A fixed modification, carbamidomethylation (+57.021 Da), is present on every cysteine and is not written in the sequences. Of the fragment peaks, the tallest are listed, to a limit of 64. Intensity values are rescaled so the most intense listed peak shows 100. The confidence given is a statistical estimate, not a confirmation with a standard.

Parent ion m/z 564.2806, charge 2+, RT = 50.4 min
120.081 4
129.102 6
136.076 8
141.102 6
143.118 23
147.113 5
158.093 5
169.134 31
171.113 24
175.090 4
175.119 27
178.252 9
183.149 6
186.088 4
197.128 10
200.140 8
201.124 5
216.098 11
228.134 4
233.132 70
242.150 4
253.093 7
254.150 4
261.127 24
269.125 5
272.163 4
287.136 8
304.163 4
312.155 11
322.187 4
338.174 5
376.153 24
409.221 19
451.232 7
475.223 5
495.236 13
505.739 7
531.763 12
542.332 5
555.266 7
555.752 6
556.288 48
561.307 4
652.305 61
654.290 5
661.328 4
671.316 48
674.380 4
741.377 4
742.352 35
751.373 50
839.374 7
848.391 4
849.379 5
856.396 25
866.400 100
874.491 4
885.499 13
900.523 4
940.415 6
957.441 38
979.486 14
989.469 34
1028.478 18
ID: VATNAN(deam)FSFR
Certainty: very strong
Modified residues: deamidation on N6 | Monoisotopic mass: 1126.5407 Da | Error: +5.2 ppm | Share of listed intensity explained: 37% | Backbone bonds with an ion: 9 of 9 | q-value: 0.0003 | Neutral mass: 1126.547 Da | Order taken from the database: none
Annotated peaks:
y1	175.119
y2	322.187
y3	409.221
y4	556.288
y5	671.316
y6	742.352
y7	856.396
y8	957.441
y9	1028.478
b2	171.113
b3	272.163
y1-NH3	158.093
y5-NH3	654.290
y7-NH3	839.374
y8-NH3	940.415
y9-H2O++	505.739
b3-H2O	254.150
a2	143.118
ATN-H2O internal	269.125
ATN internal	287.136
imm. F	120.081

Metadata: Organism: Moorella thermoacetica ATCC 39073. Recorded for this sample: strain: ATCC 39073. The digest was prepared with trypsin. Note that the data were acquired on Orbitrap Fusion Lumos with HCD fragmentation.